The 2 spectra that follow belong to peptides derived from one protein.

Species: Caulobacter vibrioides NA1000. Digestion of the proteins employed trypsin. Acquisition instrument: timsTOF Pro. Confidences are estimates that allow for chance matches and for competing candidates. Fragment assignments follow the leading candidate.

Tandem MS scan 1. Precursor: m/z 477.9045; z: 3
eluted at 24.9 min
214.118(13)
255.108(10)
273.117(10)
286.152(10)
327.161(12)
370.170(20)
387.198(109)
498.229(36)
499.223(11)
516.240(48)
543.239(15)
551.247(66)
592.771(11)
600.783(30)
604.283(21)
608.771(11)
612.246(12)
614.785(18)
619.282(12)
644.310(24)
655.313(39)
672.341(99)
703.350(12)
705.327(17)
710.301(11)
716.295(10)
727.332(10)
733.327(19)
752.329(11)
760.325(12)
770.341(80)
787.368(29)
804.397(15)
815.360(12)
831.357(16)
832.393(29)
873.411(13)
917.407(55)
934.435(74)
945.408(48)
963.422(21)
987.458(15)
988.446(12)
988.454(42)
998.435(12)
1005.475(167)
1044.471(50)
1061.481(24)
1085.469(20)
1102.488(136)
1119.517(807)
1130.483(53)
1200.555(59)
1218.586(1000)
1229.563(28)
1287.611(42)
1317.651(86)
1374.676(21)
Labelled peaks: b3 214.118 | y2-NH3 273.117 | internal RE 286.152 | y3-NH3 370.170 | y3 387.198 | y4-H2O 498.229 | y4 516.240 | y5-NH3 655.313 | y5 672.341 | y6-NH3 770.341 | y6 787.368 | y7-NH3 917.407 | y7 934.435 | y8-H2O 987.458 | y8-NH3 988.446 | y8 1005.475 | y9-NH3 1102.488 | y9 1119.517 | y10 1218.586 | y11 1317.651 | y12 1374.676
Shortlist:
* GGVVNAFDREPDR - 0.99

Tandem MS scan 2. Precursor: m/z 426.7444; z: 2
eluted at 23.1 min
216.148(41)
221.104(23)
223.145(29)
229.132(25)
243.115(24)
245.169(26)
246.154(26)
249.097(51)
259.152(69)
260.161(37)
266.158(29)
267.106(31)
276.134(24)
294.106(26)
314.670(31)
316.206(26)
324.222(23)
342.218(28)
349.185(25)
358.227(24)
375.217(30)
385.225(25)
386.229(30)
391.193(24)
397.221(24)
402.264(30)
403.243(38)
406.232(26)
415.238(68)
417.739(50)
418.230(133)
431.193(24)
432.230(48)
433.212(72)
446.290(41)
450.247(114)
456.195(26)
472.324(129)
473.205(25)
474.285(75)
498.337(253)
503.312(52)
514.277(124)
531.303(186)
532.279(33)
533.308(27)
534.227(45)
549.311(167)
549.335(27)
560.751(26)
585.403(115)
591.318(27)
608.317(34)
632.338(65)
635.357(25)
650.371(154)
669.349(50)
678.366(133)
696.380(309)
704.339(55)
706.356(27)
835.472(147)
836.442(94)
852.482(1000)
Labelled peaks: b4-NH3++ 229.132 | b5++ 266.158 | internal AGF 276.134 | b3 403.243 | p-H2O++ 417.739 | p-NH3++ 418.230 | y4-H2O 432.230 | y4-NH3 433.212 | a4 446.290 | y4 450.247 | b4 474.285 | b5-NH3 514.277 | b5 531.303 | y5-NH3 532.279 | y5 549.311 | a6 650.371 | b6 678.366 | y6 696.380 | p 852.482
Shortlist:
* RFVAGFR - 0.99

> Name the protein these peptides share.
TonB-dependent outer membrane receptor ChvT (chvT, A0A0H3CCA6).

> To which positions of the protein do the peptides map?
RFVAGFR (493-499), GGVVNAFDREPDR (1056-1068).

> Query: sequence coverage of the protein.
20 of the 1093 residues, or 2%.